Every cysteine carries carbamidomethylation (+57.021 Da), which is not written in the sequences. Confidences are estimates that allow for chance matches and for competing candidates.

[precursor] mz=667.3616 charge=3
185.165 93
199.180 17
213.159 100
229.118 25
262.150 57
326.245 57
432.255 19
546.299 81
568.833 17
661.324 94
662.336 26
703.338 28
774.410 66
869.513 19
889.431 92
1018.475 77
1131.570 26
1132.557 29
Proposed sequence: IVLLSGGSAALEDLDNAVSR [0.99]
Modified residues: none; Molecular formula: C85H146N24O31; Monoisotopic mass: 1999.0586 Da; Error: +2.2 ppm; Explained intensity: 87%; Bond coverage: 10 of 19; Measured neutral mass: 1999.063 Da; Order not shown by the fragments: I1-V2, L4-A10, A17-V18, S19-R20
Assigned peaks:
185.165 93 (a2)
199.180 17 (?)
213.159 100 (b2)
229.118 25 (DL internal)
262.150 57 (y2)
326.245 57 (b3)
432.255 19 (y4)
546.299 81 (y5)
568.833 17 (?)
661.324 94 (y6)
662.336 26 (?)
703.338 28 (?)
774.410 66 (y7)
869.513 19 (b10)
889.431 92 (y8)
1018.475 77 (y9)
1131.570 26 (y10)
1132.557 29 (?)

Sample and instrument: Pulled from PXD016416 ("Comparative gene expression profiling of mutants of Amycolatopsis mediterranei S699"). The sample derives from Amycolatopsis mediterranei S699. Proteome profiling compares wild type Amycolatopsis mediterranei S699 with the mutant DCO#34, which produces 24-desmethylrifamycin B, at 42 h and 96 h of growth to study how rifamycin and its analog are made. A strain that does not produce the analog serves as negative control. Recorded for this sample: material: cells. Digestion of the proteins employed trypsin. The instrument was Q Exactive.